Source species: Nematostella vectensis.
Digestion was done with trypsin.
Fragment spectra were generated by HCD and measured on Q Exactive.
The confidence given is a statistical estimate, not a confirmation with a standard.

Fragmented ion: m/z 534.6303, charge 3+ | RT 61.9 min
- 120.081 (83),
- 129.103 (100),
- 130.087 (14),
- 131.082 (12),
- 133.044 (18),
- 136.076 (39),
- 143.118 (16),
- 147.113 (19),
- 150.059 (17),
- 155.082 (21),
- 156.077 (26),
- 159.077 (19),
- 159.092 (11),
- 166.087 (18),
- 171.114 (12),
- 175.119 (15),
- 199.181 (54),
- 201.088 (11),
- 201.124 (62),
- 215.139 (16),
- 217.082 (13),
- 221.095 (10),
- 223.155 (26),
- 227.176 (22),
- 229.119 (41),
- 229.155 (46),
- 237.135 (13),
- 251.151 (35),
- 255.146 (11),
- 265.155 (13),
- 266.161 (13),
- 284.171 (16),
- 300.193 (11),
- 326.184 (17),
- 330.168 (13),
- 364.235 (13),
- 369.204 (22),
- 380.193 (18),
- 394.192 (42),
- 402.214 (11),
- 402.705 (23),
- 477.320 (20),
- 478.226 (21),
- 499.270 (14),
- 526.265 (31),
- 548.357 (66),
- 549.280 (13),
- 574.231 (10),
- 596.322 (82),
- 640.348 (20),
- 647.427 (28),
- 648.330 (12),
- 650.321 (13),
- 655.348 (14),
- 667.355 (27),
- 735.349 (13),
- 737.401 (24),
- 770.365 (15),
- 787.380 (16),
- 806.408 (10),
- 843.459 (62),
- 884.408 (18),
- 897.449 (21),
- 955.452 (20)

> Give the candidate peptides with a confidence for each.
HILLAVANDEELHK - 0.99

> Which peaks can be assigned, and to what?
y1 147.113, y2 284.171, y5 655.348, y6 770.365, y7 884.408, y8 955.452, y8^2+ 478.226, b2 251.151, b3 364.235, b4 477.320, b5 548.357, b6 647.427, y1-18 129.103, y1-17 130.087, y2-18 266.161, y12-18^2+ 667.355, a2 223.155, int ELH 380.193

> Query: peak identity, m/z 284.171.
At m/z 284.171: y2, corresponding to the last 2 residues (HK), charge 1+.

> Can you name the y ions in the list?
y1, y2, y5, y6, y7 and y8.

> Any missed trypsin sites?
None.